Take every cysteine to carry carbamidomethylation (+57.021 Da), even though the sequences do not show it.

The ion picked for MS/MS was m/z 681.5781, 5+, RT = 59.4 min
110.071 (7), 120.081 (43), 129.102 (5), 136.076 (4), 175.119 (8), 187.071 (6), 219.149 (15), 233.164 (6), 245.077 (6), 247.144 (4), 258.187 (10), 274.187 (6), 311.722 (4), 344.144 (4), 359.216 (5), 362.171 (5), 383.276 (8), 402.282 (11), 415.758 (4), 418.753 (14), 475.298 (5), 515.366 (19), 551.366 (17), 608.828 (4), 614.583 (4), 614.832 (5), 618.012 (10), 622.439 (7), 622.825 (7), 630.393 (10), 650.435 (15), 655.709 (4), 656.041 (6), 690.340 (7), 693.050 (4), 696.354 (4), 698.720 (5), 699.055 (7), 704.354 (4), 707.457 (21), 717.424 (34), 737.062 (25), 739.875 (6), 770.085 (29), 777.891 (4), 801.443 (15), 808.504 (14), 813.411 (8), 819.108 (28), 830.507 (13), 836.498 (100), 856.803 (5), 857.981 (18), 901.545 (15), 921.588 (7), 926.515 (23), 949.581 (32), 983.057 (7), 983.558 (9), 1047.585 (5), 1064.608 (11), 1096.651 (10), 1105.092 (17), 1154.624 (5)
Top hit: LLRPAVGEIFVDELHLARYFYAISDIKVR - good
Modified residues: none
Monoisotopic mass: 3402.8816 Da
Precursor error: -8.1 ppm
Protein match: Netrin-G1 (NTNG1, Q9Y2I2)
Protein's organism: Homo sapiens
Neutral mass: 3402.854 Da
Stretches of unproven order: L1-R3, P4-A5, A17-F20
Peak annotations:
immonium H 110.07
immonium F 120.08
immonium Y 136.08
y1 175.12
internal GE 187.07
internal FV-CO 219.15
internal DE 245.08
internal FV 247.14
y4 2+ 258.19
y2 274.19
internal VDE 344.14
y6 2+ 359.22
internal FVD 362.17
b3 383.28
y3 402.28
y7 2+ 415.76
b8 2+ 418.75
b9 2+ 475.30
y4 515.37
b5 551.37
y15 3+ 618.01
a6 622.44
y5 630.39
b6 650.44
y16 3+ 655.71
y16 3+ isotope 656.04
y17 3+ 698.72
y17 3+ isotope 699.06
b7 707.46
y6 717.42
y18 3+ 737.06
y19 3+ 770.09
y13 2+ 801.44
a8 808.50
y20 3+ 819.11
y7 830.51
b8 836.50
y21 3+ 856.80
y14 2+ 857.98
y8 901.55
a9 921.59
y15 2+ 926.52
b9 949.58
y16 2+ 983.06
y16 2+ isotope 983.56
y17 2+ 1047.59
y9 1064.61
b10 1096.65
y18 2+ 1105.09
y19 2+ 1154.62

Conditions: The sample under study is from Homo sapiens. Proteins were digested with trypsin. Fragmentation mode: HCD.